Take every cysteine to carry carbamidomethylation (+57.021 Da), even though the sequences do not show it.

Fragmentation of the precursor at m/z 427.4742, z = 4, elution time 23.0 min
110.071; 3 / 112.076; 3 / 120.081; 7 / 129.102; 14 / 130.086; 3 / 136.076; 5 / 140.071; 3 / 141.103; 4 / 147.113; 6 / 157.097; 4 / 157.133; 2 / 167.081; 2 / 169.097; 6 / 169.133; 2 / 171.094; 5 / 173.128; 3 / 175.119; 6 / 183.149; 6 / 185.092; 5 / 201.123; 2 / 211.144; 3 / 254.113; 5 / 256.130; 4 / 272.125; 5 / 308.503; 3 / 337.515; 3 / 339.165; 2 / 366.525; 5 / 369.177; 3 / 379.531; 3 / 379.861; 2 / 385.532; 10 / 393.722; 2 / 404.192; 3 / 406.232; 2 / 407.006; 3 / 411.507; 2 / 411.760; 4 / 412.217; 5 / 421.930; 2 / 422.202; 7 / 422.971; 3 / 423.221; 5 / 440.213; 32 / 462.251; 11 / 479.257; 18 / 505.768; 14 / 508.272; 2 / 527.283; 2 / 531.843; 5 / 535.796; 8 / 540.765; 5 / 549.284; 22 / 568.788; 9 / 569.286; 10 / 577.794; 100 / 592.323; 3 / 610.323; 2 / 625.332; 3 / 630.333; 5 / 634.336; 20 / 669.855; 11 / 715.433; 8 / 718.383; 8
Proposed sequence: PSSPALGSSHRPNPFR
Confidence: very high, 99%
Molecular formula: C74H115N25O22 | Theoretical neutral mass: 1705.8649 Da | Error: +1.7 ppm | Explained intensity: 77% | Bond coverage: 11 of 15 | Residues the ladder does not order: P1-S2, P12-F15
Annotation: y_1 = 175.119, y_5 = 630.333, y_6^2 = 393.722, y_7^2 = 462.251, y_7^3 = 308.503, y_8^2 = 505.768, y_8^3 = 337.515, y_9^2 = 549.284, y_9^3 = 366.525, y_10^2 = 577.794, y_10^3 = 385.532, y_11^2 = 634.336, y_12^2 = 669.855, y_13^2 = 718.383, y_13^3 = 479.257, y_14^3 = 508.272, b_2 = 185.092, b_3 = 272.125, b_4 = 369.177, b_5 = 440.213, b_7 = 610.323, y_9-NH3^2 = 540.765, y_10-H2O^2 = 568.788, y_10-NH3^2 = 569.286, y_11-H2O^2 = 625.332, b_2-H2O = 167.081, b_3-H2O = 254.113, b_5-H2O = 422.202, a_2 = 157.097, a_5 = 412.217, precursor-H2O^4 = 422.971, internal-PA-CO = 141.103, internal-PA = 169.097, internal-SPA = 256.130, immonium H = 110.071, immonium F = 120.081, precursor-H2O^4+i = 423.221

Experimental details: Conditions of this sample: run type: standard. How were the ions fragmented? By HCD. No biological sample was used; the peptides were synthesised.